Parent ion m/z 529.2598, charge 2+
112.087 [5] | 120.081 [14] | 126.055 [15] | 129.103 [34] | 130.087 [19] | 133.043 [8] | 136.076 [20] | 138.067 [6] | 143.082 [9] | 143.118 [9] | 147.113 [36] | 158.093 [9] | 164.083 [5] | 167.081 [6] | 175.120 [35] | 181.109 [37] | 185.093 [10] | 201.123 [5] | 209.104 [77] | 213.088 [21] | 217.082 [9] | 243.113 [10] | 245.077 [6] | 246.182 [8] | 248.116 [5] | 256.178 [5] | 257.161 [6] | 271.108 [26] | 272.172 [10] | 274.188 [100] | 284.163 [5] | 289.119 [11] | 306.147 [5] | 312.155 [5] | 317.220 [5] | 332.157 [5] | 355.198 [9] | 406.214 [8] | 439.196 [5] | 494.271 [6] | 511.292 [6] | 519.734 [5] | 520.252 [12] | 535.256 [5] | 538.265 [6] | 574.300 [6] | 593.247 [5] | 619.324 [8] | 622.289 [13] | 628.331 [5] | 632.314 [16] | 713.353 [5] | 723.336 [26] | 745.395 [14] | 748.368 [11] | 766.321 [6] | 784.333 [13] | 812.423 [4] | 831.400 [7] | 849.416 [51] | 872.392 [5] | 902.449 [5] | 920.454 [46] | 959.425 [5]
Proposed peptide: HATEVMDVR (almost certain)
Theoretical neutral mass: 1056.5022 Da
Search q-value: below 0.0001
Precursor neutral mass: 1056.505 Da
Residues whose order the peaks leave open: M6-D7
Fragment assignments:
112.087,imm(R-NH3)
158.093,y(1)-NH3
175.120,y(1)
181.109,a(2)
209.104,b(2)
256.178,y(2)-H2O
257.161,y(2)-NH3
274.188,y(2)
439.196,b(4)
520.252,y(4)
538.265,b(5)
619.324,y(5)
748.368,y(6)
766.321,b(7)-H2O
784.333,b(7)
831.400,y(7)-H2O
849.416,y(7)
902.449,y(8)-H2O
920.454,y(8)

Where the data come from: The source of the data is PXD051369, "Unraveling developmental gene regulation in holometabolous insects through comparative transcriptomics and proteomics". Biological source: Bombyx mori. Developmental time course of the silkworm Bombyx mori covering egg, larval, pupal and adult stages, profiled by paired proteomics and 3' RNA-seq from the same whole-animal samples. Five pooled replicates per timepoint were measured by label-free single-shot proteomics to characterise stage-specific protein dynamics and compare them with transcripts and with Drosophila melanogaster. Conditions of this sample: material: whole animal; time: pupa, day 3 post-pupation; stage: pupa. The digest was prepared with trypsin. Mass spectrometer Orbitrap Exploris 480, fragmentation HCD.